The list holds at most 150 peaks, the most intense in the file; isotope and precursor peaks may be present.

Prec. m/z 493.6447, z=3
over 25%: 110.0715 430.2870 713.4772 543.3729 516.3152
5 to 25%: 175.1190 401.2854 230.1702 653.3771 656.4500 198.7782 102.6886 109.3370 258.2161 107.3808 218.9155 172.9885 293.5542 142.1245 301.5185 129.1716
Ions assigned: 175.1190 y1; 401.2854 y3; 516.3152 y4; 653.3771 y5; 430.2870 b2; 543.3729 b3; 656.4500 b4; 713.4772 b5; 110.0715 immonium H; 230.1702 intact tag
Assignment: [TMT6plex]-SLLLGIHDIIR - 0.99
Mods: a TMT 6/10/11-plex tag on the N-terminus
Elemental formula: C65[13C]4H120N17[15N]O17
Error: -4.1 ppm
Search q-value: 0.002
Protein match: Phosphatidylinositol 5-phosphate 4-kinase type-2 gamma (PIP4K2C, Q8TBX8)
Protein's organism: Homo sapiens
Peptide ends: one end was not made by the enzyme
Stretches of unproven order: S1-L2

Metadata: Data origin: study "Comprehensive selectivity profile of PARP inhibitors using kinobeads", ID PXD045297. The sample material stems from Homo sapiens. Conditions of this sample: material: lysate mix of HEK293, K-562, HepG2 cells and placenta; method: kinobeads pull-down, TMT labelled. The digestion used trypsin.